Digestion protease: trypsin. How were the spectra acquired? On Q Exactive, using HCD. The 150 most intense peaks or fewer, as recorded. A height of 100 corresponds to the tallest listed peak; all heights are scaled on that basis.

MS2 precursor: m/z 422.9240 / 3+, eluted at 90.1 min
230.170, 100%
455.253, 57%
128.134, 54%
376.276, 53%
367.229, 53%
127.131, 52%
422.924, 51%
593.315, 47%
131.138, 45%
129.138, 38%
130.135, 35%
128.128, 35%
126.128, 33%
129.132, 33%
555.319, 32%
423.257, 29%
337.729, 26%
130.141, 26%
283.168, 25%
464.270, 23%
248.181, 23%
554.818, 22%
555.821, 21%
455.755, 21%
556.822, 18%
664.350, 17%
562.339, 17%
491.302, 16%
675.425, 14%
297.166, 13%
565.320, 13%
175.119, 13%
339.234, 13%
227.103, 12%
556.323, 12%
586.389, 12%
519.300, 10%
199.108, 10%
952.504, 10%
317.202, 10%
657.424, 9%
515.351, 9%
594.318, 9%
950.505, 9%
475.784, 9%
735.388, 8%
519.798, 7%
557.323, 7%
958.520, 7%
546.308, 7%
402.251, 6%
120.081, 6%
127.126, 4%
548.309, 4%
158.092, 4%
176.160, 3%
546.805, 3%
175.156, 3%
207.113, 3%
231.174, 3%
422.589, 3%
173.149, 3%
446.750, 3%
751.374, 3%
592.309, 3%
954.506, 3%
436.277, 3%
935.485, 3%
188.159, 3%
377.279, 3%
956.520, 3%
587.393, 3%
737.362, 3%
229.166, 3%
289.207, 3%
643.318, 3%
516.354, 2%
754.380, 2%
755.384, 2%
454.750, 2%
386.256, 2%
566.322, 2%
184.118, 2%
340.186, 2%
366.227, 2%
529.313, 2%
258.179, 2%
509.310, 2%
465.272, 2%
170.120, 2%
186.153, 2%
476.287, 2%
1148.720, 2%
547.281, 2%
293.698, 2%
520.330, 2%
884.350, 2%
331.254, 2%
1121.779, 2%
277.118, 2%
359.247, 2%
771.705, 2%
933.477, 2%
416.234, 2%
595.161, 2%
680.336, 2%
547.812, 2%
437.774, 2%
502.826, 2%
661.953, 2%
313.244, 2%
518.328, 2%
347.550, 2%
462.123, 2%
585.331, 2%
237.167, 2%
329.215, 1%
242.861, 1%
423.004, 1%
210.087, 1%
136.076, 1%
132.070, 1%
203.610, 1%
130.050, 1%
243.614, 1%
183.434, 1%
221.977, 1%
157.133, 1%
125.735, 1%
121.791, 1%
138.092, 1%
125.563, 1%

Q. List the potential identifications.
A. [TMT6plex]-SFEAARK[TMT6plex]
Confidence: 99%

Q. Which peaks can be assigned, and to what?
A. 120.081 = imm(F) | 126.128 = reporter ion | 127.126 = reporter ion | 127.131 = reporter ion | 128.128 = reporter ion | 128.134 = reporter ion | 129.132 = reporter ion | 129.138 = reporter ion | 130.135 = reporter ion | 130.141 = reporter ion | 131.138 = reporter ion | 230.170 = intact tag | 231.174 = intact tag isotope | 258.179 = y2-NH3²⁺ | 289.207 = a1 | 293.698 = y3-NH3²⁺ | 317.202 = b1 | 329.215 = y4-NH3²⁺ | 337.729 = y4²⁺ | 359.247 = y1-NH3 | 376.276 = y1 | 377.279 = y1 isotope | 402.251 = y5²⁺ | 422.924 = prec³⁺ | 423.257 = prec³⁺ isotope | 436.277 = a2 | 464.270 = b2 | 465.272 = b2 isotope | 475.784 = y6²⁺ | 476.287 = y6²⁺ isotope | 515.351 = y2-NH3 | 516.354 = y2-NH3 isotope | 565.320 = a3 | 566.322 = a3 isotope | 586.389 = y3-NH3 | 587.393 = y3-NH3 isotope | 593.315 = b3 | 594.318 = b3 isotope | 657.424 = y4-NH3 | 664.350 = b4 | 735.388 = b5

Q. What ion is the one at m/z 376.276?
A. The signal at m/z 376.276 is annotated y1: the last residue (K), charge 1+.

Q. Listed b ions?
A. b1, b2, b3, b4 and b5.